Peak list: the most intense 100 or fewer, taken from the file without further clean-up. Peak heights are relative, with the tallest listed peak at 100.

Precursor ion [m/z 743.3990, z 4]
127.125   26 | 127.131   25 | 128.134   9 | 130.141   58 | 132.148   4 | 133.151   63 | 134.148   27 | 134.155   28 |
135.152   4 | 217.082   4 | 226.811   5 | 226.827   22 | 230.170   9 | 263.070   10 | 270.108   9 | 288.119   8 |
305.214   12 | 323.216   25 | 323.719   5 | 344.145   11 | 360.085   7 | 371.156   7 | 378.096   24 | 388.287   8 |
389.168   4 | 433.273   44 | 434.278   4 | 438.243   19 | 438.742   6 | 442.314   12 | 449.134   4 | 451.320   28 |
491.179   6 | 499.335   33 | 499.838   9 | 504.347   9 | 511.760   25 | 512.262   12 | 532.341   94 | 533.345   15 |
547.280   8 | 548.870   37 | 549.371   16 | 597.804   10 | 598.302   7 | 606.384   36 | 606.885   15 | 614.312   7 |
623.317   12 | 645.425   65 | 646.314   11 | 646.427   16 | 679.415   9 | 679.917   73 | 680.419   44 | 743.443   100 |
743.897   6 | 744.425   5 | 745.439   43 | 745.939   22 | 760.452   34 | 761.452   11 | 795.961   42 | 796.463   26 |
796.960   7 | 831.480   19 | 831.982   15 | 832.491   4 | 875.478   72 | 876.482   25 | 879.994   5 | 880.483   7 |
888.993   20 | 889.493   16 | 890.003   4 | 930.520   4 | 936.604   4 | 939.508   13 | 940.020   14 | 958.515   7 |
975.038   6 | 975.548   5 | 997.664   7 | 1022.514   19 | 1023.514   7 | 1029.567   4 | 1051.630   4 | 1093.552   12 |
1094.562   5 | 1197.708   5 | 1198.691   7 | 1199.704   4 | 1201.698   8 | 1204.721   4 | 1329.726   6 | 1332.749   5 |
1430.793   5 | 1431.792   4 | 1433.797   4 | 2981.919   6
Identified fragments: 127.13 tag reporter; 127.13 tag reporter; 128.13 tag reporter; 130.14 tag reporter; 132.15 tag reporter; 133.15 tag reporter; 134.15 tag reporter; 134.16 tag reporter; 135.15 tag reporter; 217.08 int(TD); 263.07 int(DM(+15.99)); 270.11 int(ATD-H2O); 288.12 int(ATD); 305.21 tag ion; 344.15 int(IDD); 378.10 int(DDM(+15.99)); 389.17 int(TDAT); 433.27 b1; 434.28 b1 iso1; 442.31 y2^2; 449.13 int(DDM(+15.99)A); 451.32 y1; 491.18 int(IDDM(+15.99)); 499.34 y3^2; 499.84 y3^2 iso1; 504.35 a2; 532.34 b2; 533.35 b2 iso1; 548.87 y4^2; 549.37 y4^2 iso1; 606.38 y5^2; 606.89 y5^2 iso1; 645.43 b3; 646.43 b3 iso1; 679.92 y6^2; 680.42 y6^2 iso1; 745.44 y7^2; 745.94 y7^2 iso1; 760.45 b4; 761.45 int(DVNK(+304.21)); 795.96 y8^2; 796.46 y8^2 iso1; 796.96 y8^2 iso2; 831.48 y9^2; 831.98 y9^2 iso1; 832.49 y9^2 iso2; 875.48 b5; 876.48 b5 iso1; 879.99 y10-H2O^2; 880.48 y10-NH3^2; 888.99 y10^2; 889.49 y10^2 iso1; 890.00 y10^2 iso2; 930.52 y11-H2O^2; 958.52 b6-CH4SO; 975.04 y12^2; 975.55 y12^2 iso1; 997.66 y3; 1022.51 b6; 1023.51 b6 iso1; 1093.55 b7; 1094.56 b7 iso1
Sequence: (+304.21)-QVIDDM(+15.99)ATDATMFDVNK(+304.21)K(+304.21) (near certain, 99%)
Mods: a TMTpro tag on the N-terminus, oxidation on M6, a TMTpro tag on K17 and a TMTpro tag on K18 | Chemical formula: C110[13C]21H215N25[15N]6O41S2 | Mass error: +0.3 ppm | Bond coverage: 17 of 17 | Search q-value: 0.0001 | Precursor neutral mass: 2969.567 Da | Order not fixed by the main ion series: none

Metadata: Cleavage enzyme: trypsin. Instrument for these spectra: Orbitrap Fusion Lumos.